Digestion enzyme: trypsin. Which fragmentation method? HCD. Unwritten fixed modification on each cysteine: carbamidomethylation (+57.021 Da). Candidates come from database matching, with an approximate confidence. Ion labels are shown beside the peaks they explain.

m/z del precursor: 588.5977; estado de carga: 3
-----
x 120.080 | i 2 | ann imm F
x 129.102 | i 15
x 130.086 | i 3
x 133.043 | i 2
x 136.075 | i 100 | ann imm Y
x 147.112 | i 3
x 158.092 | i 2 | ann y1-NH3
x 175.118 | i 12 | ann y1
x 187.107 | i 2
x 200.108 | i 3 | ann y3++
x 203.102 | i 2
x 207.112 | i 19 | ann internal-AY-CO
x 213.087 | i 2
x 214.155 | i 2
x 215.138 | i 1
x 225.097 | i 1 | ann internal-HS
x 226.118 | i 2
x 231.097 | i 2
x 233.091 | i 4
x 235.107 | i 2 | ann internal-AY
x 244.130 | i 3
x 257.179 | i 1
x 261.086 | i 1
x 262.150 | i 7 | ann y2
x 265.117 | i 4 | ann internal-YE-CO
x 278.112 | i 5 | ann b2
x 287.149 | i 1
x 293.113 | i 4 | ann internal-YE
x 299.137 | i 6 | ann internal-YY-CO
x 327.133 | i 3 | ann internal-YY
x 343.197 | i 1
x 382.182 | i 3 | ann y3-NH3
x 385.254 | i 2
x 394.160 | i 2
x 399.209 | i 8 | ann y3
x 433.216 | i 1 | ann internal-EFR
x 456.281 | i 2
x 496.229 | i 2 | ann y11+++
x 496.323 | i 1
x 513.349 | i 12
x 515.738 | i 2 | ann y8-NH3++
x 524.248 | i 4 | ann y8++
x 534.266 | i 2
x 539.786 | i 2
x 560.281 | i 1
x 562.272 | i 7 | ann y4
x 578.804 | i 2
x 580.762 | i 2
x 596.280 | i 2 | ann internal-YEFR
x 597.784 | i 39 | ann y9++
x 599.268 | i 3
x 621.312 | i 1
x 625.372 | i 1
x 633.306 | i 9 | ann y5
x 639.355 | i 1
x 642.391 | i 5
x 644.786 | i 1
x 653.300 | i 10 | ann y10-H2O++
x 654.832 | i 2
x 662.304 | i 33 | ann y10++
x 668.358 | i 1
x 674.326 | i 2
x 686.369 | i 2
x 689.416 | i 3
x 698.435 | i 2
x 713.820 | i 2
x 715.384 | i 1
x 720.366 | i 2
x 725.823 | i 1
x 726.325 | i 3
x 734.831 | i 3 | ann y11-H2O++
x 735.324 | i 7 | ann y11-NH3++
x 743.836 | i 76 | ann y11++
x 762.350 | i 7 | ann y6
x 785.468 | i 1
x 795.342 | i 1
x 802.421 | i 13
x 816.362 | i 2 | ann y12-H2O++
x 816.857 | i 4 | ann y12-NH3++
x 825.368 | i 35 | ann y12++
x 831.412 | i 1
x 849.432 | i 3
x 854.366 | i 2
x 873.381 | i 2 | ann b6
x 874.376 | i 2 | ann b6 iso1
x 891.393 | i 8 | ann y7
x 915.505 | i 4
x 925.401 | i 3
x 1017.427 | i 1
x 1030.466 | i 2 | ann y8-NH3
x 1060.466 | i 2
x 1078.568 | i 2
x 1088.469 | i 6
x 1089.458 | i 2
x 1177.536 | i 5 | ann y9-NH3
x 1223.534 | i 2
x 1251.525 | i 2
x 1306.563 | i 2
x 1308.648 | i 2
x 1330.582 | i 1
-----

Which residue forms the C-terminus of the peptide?
Residue: arginine (R).

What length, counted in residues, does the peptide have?
Number of residues: 13.

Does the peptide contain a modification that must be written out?
Yes: carbamylation on the N-terminus.

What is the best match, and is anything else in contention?
(carb)-AYYEFREEAYHSR
Estimated probability: 0.99